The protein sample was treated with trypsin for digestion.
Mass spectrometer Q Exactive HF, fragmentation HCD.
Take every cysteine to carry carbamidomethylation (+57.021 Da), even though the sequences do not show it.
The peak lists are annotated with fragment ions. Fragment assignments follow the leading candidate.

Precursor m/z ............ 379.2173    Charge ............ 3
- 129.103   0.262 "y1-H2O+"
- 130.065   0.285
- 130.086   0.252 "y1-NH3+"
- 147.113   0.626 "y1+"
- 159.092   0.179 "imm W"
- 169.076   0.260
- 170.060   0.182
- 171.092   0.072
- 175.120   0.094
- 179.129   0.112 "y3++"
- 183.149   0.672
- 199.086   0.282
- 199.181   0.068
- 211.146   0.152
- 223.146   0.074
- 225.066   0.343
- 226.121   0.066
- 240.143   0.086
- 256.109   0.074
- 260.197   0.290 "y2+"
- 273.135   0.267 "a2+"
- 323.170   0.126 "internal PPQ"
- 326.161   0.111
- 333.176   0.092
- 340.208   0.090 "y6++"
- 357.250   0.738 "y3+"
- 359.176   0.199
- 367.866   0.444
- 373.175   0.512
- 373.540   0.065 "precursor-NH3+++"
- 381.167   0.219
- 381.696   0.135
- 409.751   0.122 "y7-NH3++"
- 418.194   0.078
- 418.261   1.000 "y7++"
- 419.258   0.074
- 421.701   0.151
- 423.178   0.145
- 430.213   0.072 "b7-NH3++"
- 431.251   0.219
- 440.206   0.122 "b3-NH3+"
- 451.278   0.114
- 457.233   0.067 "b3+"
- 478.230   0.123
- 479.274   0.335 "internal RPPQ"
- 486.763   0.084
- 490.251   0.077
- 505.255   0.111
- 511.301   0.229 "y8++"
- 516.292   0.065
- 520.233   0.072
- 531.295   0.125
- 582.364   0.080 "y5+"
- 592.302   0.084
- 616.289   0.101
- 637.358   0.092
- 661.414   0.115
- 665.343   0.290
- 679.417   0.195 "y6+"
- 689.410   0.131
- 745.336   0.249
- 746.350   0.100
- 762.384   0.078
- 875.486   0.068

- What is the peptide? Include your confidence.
  NWRPPQPIK - secure

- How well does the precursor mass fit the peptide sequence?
  The theoretical value, m/z 379.2172, yields a relative error of +0.2 ppm.

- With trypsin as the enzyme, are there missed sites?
  None were missed.

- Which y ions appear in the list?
  y1, y2, y3, y5, y6, y7 and y8.